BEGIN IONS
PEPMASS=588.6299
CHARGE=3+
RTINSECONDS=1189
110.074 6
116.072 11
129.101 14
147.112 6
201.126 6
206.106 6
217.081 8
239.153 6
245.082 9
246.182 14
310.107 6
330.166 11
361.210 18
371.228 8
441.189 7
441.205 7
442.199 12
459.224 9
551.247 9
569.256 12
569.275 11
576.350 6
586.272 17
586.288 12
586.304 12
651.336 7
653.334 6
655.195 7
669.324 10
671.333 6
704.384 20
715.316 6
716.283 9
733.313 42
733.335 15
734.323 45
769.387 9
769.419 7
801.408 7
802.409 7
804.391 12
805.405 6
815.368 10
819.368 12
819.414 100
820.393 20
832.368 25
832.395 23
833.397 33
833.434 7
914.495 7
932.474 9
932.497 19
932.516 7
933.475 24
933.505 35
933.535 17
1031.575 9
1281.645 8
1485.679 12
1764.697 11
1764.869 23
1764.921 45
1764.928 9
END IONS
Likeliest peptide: KVDENM[Oxidation]VIDETLDVK
Confidence: 0.99
Elemental formula: C74H126N18O29S; Calculated monoisotopic mass: 1762.8659 Da; Error: +1.1 ppm; Source protein: Amyloid beta precursor like protein 2 (APLP2, Q06481); Residues: 648-662; Observed mass: 1762.868 Da; Residues whose order the peaks leave open: K1-N5, E10-L12
Annotation: 129.10 is y1-H2O | 147.11 is y1 | 246.18 is y2 | 330.17 is internal TLD | 361.21 is y3 | 569.26 is b5-NH3 | 586.27 is b10-H2O²⁺ | 586.29 is b5 | 669.32 is b6-CH4SO | 704.38 is y6 | 715.32 is b6-H2O | 716.28 is b6-NH3 | 733.31 is b6 | 801.41 is y7-H2O | 802.41 is y7-H2O isotope | 804.39 is a7 | 805.41 is a7 isotope | 815.37 is b7-NH3 | 819.41 is y7 | 832.40 is b7 | 914.50 is y8-H2O | 932.50 is y8 | 1031.58 is y9

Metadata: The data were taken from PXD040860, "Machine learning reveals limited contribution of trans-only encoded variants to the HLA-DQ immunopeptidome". The sample analysed here came from Homo sapiens. Recorded for this sample: run type: fraction series; strain: IHW09063; material: HLA-homozygous B lymphoblastoid cells; medium: RPMI with 15% fetal bovine serum and sodium pyruvate; extract: HLA-DQ-bound peptides (SPVL3 antibody affinity eluate); fraction: RP-HPLC fraction 21. Protease digestion: not performed. These spectra were measured on TripleTOF 5600.